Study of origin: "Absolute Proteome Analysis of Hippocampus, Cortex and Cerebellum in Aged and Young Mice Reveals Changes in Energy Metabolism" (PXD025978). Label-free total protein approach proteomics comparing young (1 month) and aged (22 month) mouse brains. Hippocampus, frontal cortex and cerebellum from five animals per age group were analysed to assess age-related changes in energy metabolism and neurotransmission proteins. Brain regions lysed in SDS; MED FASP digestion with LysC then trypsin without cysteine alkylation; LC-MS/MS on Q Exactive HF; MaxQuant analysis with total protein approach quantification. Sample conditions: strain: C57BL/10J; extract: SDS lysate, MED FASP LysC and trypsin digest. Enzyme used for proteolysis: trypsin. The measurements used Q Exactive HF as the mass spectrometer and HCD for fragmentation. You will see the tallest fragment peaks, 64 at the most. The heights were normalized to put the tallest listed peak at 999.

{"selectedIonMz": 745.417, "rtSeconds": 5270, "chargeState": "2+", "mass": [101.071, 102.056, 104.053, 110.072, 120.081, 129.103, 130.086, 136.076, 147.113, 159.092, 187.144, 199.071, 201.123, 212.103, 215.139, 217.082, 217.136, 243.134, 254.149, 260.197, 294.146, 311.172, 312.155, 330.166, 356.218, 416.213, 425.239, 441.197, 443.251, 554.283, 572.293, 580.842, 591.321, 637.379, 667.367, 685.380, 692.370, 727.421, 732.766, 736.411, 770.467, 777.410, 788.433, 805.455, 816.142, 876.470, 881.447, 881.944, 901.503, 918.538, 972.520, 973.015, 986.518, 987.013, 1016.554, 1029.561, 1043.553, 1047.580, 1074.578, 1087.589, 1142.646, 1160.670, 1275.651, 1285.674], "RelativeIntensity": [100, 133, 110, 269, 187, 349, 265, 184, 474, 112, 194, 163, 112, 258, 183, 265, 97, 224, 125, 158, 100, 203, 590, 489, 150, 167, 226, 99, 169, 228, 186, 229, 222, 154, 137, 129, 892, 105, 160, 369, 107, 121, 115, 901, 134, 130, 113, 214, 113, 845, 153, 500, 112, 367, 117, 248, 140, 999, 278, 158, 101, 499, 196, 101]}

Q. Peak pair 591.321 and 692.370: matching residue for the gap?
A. Gap: 101.049 | Match: threonine (T) | Residue mass: 101.048

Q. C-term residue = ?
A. Lysine [K].

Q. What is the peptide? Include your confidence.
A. ESILELITSRSNK, probability 0.99

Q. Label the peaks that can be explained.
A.
102.056	a1
129.103	y1-H2O
130.086	y1-NH3
147.113	y1
187.144	IT-CO internal
199.071	b2-H2O
201.123	SI internal
215.139	IT internal
217.082	b2
243.134	LE internal
312.155	b3-H2O
330.166	b3
356.218	ILE internal
425.239	b4-H2O
443.251	b4
554.283	b5-H2O
572.293	b5
580.842	y10²⁺
591.321	y5
637.379	y11²⁺
667.367	b6-H2O
685.380	b6
692.370	y6
736.411	p-H2O²⁺
788.433	y7-NH3
805.455	y7
918.538	y8
1029.561	y9-H2O
1047.580	y9
1142.646	b10
1160.670	y10

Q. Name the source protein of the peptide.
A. Annexin A6 (Anxa6, P14824), residues 41 to 53 (shared; other genes: 1).

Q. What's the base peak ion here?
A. The signal at m/z 1047.580 corresponds to y9, namely the last 9 residues (ELITSRSNK), charge 1+.

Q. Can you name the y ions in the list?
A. y1, y5, y6, y7, y8, y9, y10 and y11.

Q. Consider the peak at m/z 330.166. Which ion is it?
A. At m/z 330.166: b3, corresponding to the first 3 residues (ESI), charge 1+.